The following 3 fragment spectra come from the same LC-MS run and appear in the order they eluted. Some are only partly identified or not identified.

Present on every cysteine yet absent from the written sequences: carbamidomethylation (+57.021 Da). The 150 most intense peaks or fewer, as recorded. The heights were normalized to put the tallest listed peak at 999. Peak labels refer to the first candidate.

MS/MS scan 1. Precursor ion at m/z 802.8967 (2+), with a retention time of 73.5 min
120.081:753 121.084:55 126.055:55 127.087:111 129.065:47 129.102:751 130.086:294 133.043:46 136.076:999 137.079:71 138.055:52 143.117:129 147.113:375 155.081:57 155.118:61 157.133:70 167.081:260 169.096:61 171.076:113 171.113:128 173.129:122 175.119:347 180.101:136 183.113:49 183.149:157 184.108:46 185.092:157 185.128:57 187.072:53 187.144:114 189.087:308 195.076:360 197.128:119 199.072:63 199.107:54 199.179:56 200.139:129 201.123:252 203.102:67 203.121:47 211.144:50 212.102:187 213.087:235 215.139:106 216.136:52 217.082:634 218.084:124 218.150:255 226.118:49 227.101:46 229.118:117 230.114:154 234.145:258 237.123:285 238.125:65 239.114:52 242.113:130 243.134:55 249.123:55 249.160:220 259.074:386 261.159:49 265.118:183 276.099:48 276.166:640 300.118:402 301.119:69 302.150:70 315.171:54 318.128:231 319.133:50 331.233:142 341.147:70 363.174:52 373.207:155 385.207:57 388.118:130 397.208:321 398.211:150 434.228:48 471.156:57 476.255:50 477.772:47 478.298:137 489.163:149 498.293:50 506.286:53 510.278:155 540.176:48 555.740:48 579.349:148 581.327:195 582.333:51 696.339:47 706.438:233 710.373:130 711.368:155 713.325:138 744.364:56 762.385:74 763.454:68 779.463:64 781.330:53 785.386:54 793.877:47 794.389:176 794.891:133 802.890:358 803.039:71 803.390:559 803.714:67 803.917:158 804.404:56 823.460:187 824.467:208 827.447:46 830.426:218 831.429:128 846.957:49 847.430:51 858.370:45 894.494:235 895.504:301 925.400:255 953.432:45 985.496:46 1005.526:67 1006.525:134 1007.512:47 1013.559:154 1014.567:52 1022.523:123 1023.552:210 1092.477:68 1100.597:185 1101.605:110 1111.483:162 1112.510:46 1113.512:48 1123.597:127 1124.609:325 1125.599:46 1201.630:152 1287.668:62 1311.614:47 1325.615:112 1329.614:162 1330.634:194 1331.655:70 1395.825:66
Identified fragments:
- 147.113: y1
- 234.145: y2
- 397.208: y3
- 581.327: y5
- 710.373: y6
- 823.460: y7
- 894.494: y8
- 1123.597: y10
- 217.082: b2
- 318.128: b3
- 781.330: b7
- 129.102: y1-H2O
- 130.086: y1-NH3
- 216.136: y2-H2O
- 1005.526: y9-NH3
- 199.072: b2-H2O
- 300.118: b3-H2O
- 189.087: a2
- 793.877: precursor-NH3^2
- 385.207: internal ALEA
- 136.076: imm. Y
- 137.079: imm. Y isotope
- 218.084: b2 isotope
- 301.119: b3-H2O isotope
- 319.133: b3 isotope
- 398.211: y3 isotope
- 582.333: y5 isotope
- 824.467: y7 isotope
- 895.504: y8 isotope
- 1006.525: y9-NH3 isotope
- 1124.609: y10 isotope
Best match: SETYTQALEALYSK at M+1, 99%

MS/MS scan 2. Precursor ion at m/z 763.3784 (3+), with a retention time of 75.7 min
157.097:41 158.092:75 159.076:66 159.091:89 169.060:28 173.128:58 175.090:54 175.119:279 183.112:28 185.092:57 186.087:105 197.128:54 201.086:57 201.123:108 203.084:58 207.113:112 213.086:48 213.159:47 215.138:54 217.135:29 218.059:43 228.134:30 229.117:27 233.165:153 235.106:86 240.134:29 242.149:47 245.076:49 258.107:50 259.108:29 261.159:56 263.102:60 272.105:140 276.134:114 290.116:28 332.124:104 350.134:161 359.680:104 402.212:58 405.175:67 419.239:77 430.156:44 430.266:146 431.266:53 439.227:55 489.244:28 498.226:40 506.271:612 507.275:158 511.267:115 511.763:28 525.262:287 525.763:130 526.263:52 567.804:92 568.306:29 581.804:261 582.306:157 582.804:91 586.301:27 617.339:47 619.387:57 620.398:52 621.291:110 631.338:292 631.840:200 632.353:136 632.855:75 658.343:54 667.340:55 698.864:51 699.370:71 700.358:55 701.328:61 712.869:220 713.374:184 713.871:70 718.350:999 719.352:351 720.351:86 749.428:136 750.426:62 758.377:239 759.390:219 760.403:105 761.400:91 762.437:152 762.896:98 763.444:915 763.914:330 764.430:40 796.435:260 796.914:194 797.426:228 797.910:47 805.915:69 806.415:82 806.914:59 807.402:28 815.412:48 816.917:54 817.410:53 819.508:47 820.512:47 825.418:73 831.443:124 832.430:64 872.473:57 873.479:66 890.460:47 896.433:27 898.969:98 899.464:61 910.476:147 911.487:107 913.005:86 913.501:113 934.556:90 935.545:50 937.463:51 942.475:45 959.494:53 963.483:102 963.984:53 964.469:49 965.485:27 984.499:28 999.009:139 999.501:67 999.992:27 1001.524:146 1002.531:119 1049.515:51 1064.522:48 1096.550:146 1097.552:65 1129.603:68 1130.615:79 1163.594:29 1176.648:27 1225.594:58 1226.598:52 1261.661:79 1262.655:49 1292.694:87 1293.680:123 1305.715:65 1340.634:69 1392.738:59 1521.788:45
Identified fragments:
- 430.266: y4
- 658.343: y6
- 759.390: y7
- 872.473: y8
- 1001.524: y9
- 1129.603: y10
- 1292.694: y11
- 159.076: b2
- 290.116: b3
- 984.499: y9-NH3
- 272.105: b3-H2O
- 431.266: y4 isotope
- 873.479: y8 isotope
- 1002.531: y9 isotope
- 1130.615: y10 isotope
Best match: GTMAEFQEVYKEITNNPSVK at M+3, 75%; alternatively GTMAEFQ[Deamidated]EVYKEITNNPSVK at M+2, 10%
Deamidation and a 13C precursor both add about 1 Da.
From protein: Trifunctional enzyme subunit alpha, mitochondrial (DPMN_081024, A0A9D3Y5B5)
Organism: Dreissena polymorpha

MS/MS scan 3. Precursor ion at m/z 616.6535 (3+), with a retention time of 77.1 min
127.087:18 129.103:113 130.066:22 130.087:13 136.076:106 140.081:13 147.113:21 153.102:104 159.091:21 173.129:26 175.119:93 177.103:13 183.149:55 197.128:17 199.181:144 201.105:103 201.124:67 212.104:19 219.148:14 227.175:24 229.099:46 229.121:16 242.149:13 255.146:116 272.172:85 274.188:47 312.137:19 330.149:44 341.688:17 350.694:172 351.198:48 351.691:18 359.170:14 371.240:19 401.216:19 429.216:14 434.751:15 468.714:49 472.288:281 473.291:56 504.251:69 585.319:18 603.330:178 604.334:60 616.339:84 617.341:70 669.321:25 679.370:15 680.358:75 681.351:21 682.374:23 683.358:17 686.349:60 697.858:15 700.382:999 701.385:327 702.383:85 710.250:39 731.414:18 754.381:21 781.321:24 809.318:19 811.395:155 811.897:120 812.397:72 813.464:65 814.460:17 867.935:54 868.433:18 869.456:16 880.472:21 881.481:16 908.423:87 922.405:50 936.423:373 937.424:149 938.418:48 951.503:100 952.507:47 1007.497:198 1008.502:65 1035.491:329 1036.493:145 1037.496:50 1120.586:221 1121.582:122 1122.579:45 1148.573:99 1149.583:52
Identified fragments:
- 175.119: y1
- 272.172: y2
- 371.240: y3
- 472.288: y4
- 603.330: y5
- 700.382: y6
- 350.694: y6^2
- 813.464: y7
- 811.395: y14^2
- 867.935: y15^2
- 227.175: b2
- 936.423: b8
- 1035.491: b9
- 1148.573: b10
- 255.146: y2-NH3
- 585.319: y5-H2O
- 682.374: y6-H2O
- 683.358: y6-NH3
- 341.688: y6-H2O^2
- 199.181: a2
- 908.423: a8
- 1007.497: a9
- 1120.586: a10
- 173.129: internal TV-CO
- 197.128: internal VP
- 201.105: internal PM-CO
- 201.124: internal TV
- 229.099: internal PM
- 312.137: internal PMT-H2O
- 330.149: internal PMT
- 429.216: internal PMTV
- 351.198: y6^2 isotope
- 473.291: y4 isotope
- 604.334: y5 isotope
- 701.385: y6 isotope
- 702.383: y6 2nd isotope
- 811.897: y14^2 isotope
- 812.397: y14^2 2nd isotope
- 868.433: y15^2 isotope
- 937.424: b8 isotope
- 1008.502: a9 isotope
- 1036.493: b9 isotope
- 1037.496: b9 2nd isotope
- 1121.582: a10 isotope
- 1122.579: a10 2nd isotope
- 1149.583: b10 isotope
Best match: LLNNGLCEVIPMTVPR + a sodium ion in place of a proton (+21.982 Da) (site open), 90%
From protein: Coronin (DPMN_178952, A0A9D4EDQ1)
Organism: Dreissena polymorpha

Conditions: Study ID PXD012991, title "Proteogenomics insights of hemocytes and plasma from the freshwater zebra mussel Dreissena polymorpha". Material from Dreissena polymorpha was analysed. Peptides were produced with trypsin as the protease. Mass spectrometer: Q Exactive.